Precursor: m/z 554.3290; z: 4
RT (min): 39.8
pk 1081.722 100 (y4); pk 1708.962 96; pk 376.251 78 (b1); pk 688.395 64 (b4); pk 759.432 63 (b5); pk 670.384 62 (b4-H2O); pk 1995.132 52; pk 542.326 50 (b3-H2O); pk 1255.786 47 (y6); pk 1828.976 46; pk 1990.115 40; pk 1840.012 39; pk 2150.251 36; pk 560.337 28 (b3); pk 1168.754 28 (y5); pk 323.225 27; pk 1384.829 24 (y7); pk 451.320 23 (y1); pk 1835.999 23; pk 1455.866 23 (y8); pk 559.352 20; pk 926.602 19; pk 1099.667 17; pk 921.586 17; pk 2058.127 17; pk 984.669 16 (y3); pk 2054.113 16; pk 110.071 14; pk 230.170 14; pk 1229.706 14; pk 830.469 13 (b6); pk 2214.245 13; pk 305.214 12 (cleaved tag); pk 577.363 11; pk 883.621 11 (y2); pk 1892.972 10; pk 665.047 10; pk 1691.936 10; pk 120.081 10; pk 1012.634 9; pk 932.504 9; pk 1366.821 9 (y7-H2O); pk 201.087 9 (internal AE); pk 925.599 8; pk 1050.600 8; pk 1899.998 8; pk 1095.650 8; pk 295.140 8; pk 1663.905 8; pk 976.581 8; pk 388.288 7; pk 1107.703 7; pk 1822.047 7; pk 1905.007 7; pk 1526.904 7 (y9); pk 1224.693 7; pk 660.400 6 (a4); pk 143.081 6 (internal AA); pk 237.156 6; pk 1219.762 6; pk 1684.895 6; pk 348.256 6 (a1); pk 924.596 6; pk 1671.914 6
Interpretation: [TMTpro]-APSQAAESSPTK[TMTpro]K[TMTpro]
Match probability: 0.99
Theoretical neutral mass: 2213.2837 Da
Error: +1.4 ppm
Matched intensity: 49%
Cleavages seen: 11 of 12
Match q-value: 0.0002
Protein match: Similar to RalBP1 associated Eps domain containing protein 2 (RalBP1-interacting protein 2) (Predicted) (Reps2, A6K2P2)
Position in protein: 531-543
Protein's organism: Rattus norvegicus
Observed mass: 2213.287 Da
Order not fixed by the main ion series: P2-S3

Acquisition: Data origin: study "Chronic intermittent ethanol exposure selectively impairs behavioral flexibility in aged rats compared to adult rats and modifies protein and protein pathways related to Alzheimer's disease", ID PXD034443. Sampled organism(s): Rattus norvegicus. Recorded for this sample: material: hippocampus; time: young adult (8 weeks old at start); tmt mix: ethanol gavage and water gavage rats; fraction: 7. Cleavage enzyme: trypsin. The data come from Q Exactive HF.